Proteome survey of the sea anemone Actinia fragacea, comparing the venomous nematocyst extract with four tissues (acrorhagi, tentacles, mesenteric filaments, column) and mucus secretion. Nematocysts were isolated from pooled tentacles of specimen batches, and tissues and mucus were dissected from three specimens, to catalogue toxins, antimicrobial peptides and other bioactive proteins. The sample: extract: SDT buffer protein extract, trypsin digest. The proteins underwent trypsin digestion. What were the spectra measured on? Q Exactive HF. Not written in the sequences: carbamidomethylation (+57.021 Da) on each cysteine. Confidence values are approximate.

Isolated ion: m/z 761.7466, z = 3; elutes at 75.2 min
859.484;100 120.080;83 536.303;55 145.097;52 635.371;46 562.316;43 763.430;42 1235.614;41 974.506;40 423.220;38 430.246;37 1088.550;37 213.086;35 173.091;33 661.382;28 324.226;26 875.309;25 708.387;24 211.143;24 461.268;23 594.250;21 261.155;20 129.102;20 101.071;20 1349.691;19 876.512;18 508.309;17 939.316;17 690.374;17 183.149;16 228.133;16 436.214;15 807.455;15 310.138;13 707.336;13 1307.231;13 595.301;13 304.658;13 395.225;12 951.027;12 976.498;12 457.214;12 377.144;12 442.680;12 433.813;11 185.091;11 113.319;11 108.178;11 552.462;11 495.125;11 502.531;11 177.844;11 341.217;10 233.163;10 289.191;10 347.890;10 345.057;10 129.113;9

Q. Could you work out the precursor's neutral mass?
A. Subtract 1.00728 from the m/z and multiply the result by 3: 2282.218 Da.

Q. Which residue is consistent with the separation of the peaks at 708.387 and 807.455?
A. The separation is 99.068, consistent with valine (V) at residue mass 99.068.

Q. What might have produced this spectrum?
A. TAPDPLLVQLFNDPTVTSLNK
Estimated confidence: 0.99

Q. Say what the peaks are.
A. y8+ = 859.484, immonium F = 120.080, int. PDPLL = 536.303, a2+ = 145.097, int. PDPLLV = 635.371, y5+ = 562.316, y11+ = 1235.614, y9+ = 974.506, int. PDPL = 423.220, y8++ = 430.246, y10+ = 1088.550, int. PD = 213.086, b2+ = 173.091, y6+ = 661.382, int. PLL = 324.226, b7+ = 708.387, int. PL = 211.143, y4+ = 461.268, y2+ = 261.155, y1-H2O+ = 129.102, immonium Q = 101.071, b7-H2O+ = 690.374, int. PL-CO = 183.149, int. VQ = 228.133, b8+ = 807.455, int. PDP = 310.138, b6+ = 595.301, int. FND = 377.144, int. PD-CO = 185.091, int. LVQ = 341.217

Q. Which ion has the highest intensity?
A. At m/z 859.484 the ion is y8+, which denotes the last 8 residues (PTVTSLNK), charge 1+.

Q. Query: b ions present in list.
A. b2, b6, b7 and b8.